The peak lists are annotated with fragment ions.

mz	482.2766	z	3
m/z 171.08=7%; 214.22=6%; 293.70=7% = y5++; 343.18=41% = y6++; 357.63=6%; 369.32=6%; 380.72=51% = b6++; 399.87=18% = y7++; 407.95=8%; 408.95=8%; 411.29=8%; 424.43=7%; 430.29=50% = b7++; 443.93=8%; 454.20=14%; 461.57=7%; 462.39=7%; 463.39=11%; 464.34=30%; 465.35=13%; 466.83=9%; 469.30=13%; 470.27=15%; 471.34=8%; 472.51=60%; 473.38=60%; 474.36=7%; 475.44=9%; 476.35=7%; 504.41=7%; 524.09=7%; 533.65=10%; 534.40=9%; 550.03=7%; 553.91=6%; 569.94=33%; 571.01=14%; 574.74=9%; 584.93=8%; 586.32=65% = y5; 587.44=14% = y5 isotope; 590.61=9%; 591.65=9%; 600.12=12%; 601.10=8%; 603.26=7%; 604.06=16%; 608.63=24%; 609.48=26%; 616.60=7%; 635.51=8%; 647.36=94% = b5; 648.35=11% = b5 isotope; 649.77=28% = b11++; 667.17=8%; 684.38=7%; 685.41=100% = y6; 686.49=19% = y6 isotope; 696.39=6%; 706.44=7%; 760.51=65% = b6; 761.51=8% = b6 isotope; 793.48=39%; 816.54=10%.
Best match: RYVDLIVNPEVK
Posterior probability: 0.99
PTMs: none
Chemical formula: C66H109N17O19
Theoretical neutral mass: 1443.8086 Da
Cleavages seen: 4 of 11
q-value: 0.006
Organism: Clostridioides difficile
Measured neutral mass: 1443.808 Da

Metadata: The sample was prepared from Clostridioides difficile 630. Experimental condition: strain: 630Δerm; material: cells; extract: cytosolic protein fraction; medium: brain heart infusion (BHI) complex medium; time: late exponential phase; internal standard: 15N-labelled cells grown on 15N-CDCM. Digest: trypsin. Precursors were fragmented using CID; instrument: LTQ Orbitrap Velos. Expect fragment mass errors of up to 0.5 m/z.